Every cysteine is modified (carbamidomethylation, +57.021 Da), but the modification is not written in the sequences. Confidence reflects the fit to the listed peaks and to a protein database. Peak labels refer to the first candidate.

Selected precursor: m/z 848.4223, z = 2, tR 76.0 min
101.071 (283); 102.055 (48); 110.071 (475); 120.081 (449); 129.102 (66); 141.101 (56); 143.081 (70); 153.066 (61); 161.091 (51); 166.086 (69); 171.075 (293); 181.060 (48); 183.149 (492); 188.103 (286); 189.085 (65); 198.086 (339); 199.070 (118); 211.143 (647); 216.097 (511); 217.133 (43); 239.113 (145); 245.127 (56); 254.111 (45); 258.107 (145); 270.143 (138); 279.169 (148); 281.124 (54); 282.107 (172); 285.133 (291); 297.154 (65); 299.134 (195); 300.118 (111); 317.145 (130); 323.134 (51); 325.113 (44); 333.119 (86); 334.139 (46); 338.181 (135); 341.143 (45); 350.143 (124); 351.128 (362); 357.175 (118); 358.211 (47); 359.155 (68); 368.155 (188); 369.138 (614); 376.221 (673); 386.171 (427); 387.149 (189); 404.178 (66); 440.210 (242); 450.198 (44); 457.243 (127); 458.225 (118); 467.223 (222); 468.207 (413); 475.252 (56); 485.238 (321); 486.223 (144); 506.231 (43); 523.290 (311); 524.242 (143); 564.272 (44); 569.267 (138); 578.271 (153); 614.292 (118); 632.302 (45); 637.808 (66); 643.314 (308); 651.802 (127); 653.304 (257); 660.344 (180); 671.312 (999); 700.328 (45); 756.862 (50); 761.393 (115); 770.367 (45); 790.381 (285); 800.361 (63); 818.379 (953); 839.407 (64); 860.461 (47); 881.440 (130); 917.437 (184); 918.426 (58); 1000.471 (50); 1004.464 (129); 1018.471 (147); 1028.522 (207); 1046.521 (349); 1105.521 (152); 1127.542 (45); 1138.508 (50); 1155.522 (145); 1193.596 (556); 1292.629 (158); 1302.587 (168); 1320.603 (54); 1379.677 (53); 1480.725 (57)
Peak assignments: b8-18 (818.379); y3 (376.221); internal-PL (211.143); y10 (1193.596); b2 (216.097); internal-PL-28 (183.149); imm H (110.071); imm F (120.081); b4-18 (386.171); y9 (1046.521); b2-18 (198.086); b5-18 (485.238); y4 (523.290); internal-ST-18 (171.075); internal-HF (285.133); a2 (188.103); a1 (101.071); internal-EVTH (467.223); y9-18 (1028.522); b3-18 (299.134); b4-17 (387.149); b9-18 (917.437); y5 (660.344); b12-18 (1302.587); b11-18^2 (578.271); y2 (279.169); b10-18 (1018.471); b11-18 (1155.522); internal-TH (239.113); b5-17 (486.223); internal-VTH (338.181); b3 (317.145); b12-18^2 (651.802); b2-17 (199.070); y6 (761.393); b3-17 (300.118); y1 (166.086); b4 (404.178); internal-ST (189.085); precursor-18^2 (839.407); b9-17 (918.426); y13 (1480.725); internal-FP (245.127); b12 (1320.603); y12 (1379.677); internal-ST-28 (161.091); b14-18^2 (756.862); imm E (102.055); y7 (860.461); y3-18 (358.211); internal-FGE (334.139); b6-18 (632.302); b13-18^2 (700.328); internal-FP-28 (217.133)
Best match: QSTSVFGEVTHFPLF
Confidence: 0.99
Modifications: none
Molecular formula: C80H114N18O23
Calculated mass: 1694.8304 Da
Error: -0.2 ppm
Matched intensity: 63%
Bonds covered: 12 of 14
Source protein: Sperm microtubule associated protein 1 (SPMAP1, A8MV24)
Protein positions: 140-154
Protein's organism: Homo sapiens
Neutral mass: 1694.830 Da
Order taken from the database: Q1-S2, G7-E8

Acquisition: Taxonomy: Homo sapiens. Sample details: material: ejaculated spermatozoa. How were the ions fragmented? By HCD.